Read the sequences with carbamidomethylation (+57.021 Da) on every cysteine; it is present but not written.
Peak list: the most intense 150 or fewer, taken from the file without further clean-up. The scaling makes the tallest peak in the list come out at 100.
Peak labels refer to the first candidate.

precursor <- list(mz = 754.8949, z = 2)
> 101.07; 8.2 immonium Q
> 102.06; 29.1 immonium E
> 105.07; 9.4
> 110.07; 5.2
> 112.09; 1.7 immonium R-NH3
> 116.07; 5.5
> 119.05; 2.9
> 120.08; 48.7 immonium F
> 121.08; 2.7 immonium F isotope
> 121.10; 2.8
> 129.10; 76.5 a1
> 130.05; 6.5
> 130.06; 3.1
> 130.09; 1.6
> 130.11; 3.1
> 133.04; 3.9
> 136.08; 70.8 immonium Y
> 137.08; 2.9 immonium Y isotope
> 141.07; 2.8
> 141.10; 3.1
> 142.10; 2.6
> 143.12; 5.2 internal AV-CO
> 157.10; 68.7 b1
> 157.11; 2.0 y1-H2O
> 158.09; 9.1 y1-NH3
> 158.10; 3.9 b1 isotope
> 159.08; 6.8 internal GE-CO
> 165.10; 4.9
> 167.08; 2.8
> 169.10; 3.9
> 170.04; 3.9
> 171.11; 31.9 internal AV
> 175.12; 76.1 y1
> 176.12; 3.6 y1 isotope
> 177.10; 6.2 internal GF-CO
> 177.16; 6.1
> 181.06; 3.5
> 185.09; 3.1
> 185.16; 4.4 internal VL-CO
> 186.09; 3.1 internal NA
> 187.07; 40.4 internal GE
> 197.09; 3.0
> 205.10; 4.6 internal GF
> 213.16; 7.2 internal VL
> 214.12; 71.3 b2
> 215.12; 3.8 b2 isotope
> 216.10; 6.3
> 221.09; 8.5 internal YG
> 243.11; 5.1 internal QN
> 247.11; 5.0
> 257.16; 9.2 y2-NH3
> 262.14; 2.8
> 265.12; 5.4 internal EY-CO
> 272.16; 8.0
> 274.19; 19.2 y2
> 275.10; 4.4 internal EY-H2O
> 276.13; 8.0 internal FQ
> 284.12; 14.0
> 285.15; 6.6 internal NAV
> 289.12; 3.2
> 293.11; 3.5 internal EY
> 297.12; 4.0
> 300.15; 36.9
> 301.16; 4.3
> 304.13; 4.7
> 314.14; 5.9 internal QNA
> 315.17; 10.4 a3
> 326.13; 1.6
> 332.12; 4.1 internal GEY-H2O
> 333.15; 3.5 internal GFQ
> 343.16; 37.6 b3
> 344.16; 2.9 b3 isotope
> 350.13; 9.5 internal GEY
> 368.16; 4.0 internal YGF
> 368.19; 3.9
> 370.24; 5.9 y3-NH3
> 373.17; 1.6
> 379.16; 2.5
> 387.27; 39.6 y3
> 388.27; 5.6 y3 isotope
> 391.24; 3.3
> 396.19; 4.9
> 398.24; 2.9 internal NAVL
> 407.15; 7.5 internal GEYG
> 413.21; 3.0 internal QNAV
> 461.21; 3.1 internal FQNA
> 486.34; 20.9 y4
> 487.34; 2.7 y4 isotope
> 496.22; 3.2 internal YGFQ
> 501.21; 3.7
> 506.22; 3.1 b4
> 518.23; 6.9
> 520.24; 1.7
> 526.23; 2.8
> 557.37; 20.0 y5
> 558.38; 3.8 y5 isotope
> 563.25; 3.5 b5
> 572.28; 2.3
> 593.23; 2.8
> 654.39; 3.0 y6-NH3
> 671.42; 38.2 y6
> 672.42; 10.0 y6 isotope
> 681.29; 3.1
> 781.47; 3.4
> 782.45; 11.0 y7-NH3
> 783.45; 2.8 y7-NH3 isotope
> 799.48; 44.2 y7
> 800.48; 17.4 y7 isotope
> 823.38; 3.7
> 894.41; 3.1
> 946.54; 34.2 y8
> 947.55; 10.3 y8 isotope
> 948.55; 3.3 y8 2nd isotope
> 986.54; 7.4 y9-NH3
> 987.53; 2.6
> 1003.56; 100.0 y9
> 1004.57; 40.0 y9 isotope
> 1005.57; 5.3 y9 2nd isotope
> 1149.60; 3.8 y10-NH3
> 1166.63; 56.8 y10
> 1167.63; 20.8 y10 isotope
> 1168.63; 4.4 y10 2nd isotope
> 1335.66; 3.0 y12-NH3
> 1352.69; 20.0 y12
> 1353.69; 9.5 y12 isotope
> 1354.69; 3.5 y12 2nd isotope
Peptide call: [Carbamyl]-LGEYGFQNAVLVR - probable, 90%
PTMs: carbamylation on the N-terminus
Chemical formula: C68H105N19O20
From protein: Albumin (Alb, P02770)
Measured neutral mass: 1507.775 Da
Residues the ladder does not order: none

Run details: The sample derives from Rattus norvegicus. Sample conditions: method: nanoLC-MS/MS, data-dependent acquisition, label-free. The enzyme used for digestion was trypsin.